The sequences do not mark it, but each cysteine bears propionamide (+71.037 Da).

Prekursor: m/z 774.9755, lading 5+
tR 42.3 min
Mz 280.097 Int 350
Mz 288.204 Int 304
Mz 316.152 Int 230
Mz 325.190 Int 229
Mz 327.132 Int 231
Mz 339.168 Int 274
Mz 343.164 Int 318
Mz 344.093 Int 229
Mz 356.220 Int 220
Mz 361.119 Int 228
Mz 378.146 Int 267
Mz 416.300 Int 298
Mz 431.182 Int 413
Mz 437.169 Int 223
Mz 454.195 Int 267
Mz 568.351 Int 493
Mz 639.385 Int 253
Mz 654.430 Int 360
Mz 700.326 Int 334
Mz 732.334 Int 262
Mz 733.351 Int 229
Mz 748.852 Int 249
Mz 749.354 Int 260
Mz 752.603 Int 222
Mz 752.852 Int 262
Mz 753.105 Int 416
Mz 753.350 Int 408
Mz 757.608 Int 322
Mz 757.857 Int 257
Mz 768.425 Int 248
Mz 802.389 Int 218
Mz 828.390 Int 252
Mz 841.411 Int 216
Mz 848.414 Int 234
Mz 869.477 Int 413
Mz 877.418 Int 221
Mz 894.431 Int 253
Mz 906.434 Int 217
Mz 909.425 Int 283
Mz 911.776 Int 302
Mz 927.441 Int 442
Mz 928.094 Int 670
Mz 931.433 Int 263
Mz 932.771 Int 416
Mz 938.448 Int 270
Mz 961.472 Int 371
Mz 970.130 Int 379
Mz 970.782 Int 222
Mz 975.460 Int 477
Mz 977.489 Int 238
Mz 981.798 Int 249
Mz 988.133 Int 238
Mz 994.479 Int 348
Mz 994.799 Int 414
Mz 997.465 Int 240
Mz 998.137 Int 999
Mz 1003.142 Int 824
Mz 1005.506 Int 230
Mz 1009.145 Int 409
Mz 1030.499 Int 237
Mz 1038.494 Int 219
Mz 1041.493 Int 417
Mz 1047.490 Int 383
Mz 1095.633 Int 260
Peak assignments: b3 (316.152); y3-NH3 (361.119); y3 (378.146); b4 (431.182); y6 (733.351); b23³⁺ (894.431); b24³⁺ (932.771); b17²⁺ (961.472); y16²⁺ (975.460); b26³⁺ (1009.145)
Possible peptides:
  SIDDLEEKVAHAKEENLSM[Oxidation]HQM[Oxidation]LDQTLLELNNM (35%)
  SIDDLEEKVAHAKEENLSMHQM[Oxidation]LDQTLLELNNM[Oxidation] (30%)
  SIDDLEEKVAHAKEENLSM[Oxidation]HQMLDQTLLELNNM[Oxidation] (25%)
The site of the modification is ambiguous.
Measured neutral mass: 3869.841 Da

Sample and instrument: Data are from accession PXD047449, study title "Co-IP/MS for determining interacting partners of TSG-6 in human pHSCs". The sample derives from Homo sapiens. Protease for the digest: trypsin. The mass spectrometer used was Orbitrap Fusion, with HCD as the fragmentation method.